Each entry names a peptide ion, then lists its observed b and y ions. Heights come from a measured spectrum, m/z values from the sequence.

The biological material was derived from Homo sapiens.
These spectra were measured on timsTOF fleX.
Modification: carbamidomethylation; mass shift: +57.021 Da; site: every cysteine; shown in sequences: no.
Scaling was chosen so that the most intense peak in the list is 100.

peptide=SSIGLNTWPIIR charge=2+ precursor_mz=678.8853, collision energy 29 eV
1182.65,30 b11 / 1069.62,29 y9 / 1069.57,26 b10 / 1012.59,46 y8 /
899.51,90 y7 / 859.43,27 b8 / 785.47,54 y6 / 684.42,20 y5 /
673.35,35 b7 / 572.30,36 b6 / 498.34,100 y4 / 458.26,70 b5 /
288.20,39 y2

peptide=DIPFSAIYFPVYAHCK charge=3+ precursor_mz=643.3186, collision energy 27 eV
874.42,51 y7 / 850.42,68 y14++ / 801.89,22 y13++ / 777.37,26 y6 /
744.39,39 b7 / 728.36,100 y12++ / 678.30,68 y5 / 649.32,30 y10++ /
515.24,75 y4 / 444.20,26 y3

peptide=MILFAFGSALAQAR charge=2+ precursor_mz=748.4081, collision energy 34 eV
1138.60,10 y11 / 1122.60,46 b11 / 991.53,99 y10 / 938.48,24 b9 /
920.49,100 y9 / 867.44,10 b8 / 773.43,33 y8 / 723.39,53 b6 /
716.40,53 y7 / 629.37,73 y6 / 576.32,59 b5 / 505.28,84 b4 /
358.22,97 b3

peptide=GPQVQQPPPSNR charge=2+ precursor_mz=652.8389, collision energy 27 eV
1130.56,15 b11 / 1022.54,19 y9 / 923.47,56 y8 / 832.43,18 b8 /
795.41,24 y7 / 735.38,14 b7 / 667.35,100 y6 / 638.33,45 b6 /
570.30,18 y5 / 510.27,30 b5 / 473.25,43 y4 / 382.21,27 b4 /
283.14,36 b3

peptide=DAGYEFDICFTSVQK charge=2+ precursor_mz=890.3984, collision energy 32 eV
1373.64,49 y11 / 1319.52,10 b11 / 1244.60,85 y10 / 1218.48,23 b10 /
1097.53,52 y9 / 1071.41,11 b9 / 982.50,24 y8 / 911.38,40 b8 /
869.42,68 y7 / 798.29,77 b7 / 709.39,37 y6 / 683.27,49 b6 /
562.32,100 y5 / 536.20,71 b5 / 461.27,89 y4 / 407.16,54 b4 /
374.24,57 y3 / 244.09,100 b3

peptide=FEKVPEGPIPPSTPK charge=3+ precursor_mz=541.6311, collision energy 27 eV
1022.55,41 y10 / 997.54,30 b9 / 893.51,30 y9 / 787.40,36 b7 /
739.43,25 y7 / 738.41,54 y14++ / 730.38,23 b6 / 673.89,22 y13++ /
626.35,83 y6 / 601.33,34 b5 / 560.31,36 y11++ / 529.30,100 y5 /
504.28,31 b4 / 499.27,29 b9++ / 442.73,39 b8++ / 432.25,29 y4 /
405.21,21 b3 / 345.21,22 y3 / 313.68,48 y6++ / 277.12,5 b2 /
244.17,60 y2

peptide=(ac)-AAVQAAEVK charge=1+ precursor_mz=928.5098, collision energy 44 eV
815.46,74 y8 / 782.40,48 b8 / 683.34,83 b7 / 645.36,64 y6 /
554.29,47 b6 / 483.26,100 b5 / 446.26,40 y4 / 412.22,58 b4 /
375.22,79 y3 / 284.16,54 b3

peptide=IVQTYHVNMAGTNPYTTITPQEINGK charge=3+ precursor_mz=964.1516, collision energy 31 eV
1461.76,19 y13 / 1429.69,29 b13 / 1364.71,32 y12 / 1315.65,36 b12 /
1214.60,18 b11 / 1201.64,55 y11 / 1102.05,52 b20++ / 1100.59,9 y10 /
1086.54,30 b9 / 1053.52,55 b19++ / 1003.00,96 b18++ / 999.55,56 y9 /
946.45,36 b17++ / 895.93,68 b16++ / 886.46,61 y8 / 867.44,58 y16++ /
845.41,53 b15++ / 838.93,63 y15++ / 788.40,95 y14++ / 785.42,40 y7 /
731.38,64 y13++ / 715.35,100 b13++ / 605.33,53 b5 / 579.29,22 b10++ /
431.26,46 y4 / 318.18,63 y3

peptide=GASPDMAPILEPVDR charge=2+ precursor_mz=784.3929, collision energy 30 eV
1082.52,33 b11 / 1009.57,45 y9 / 953.48,27 b10 / 938.53,48 y8 /
841.48,67 y7 / 728.39,10 y6 / 727.31,100 b8 / 630.26,97 b7 /
615.31,85 y5 / 559.22,81 b6 / 486.27,85 y4 / 428.18,64 b5

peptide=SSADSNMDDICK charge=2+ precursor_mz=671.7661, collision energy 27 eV
1196.42,38 b11 / 1168.46,100 y10 / 1097.42,41 y9 / 1036.39,62 b10 /
982.40,88 y8 / 923.30,76 b9 / 895.36,70 y7 / 781.32,64 y6 /
693.25,89 b7 / 650.28,71 y5 / 562.21,78 b6 / 535.25,46 y4 /
448.17,50 b5 / 420.23,31 y3 / 361.14,75 b4 / 307.14,38 y2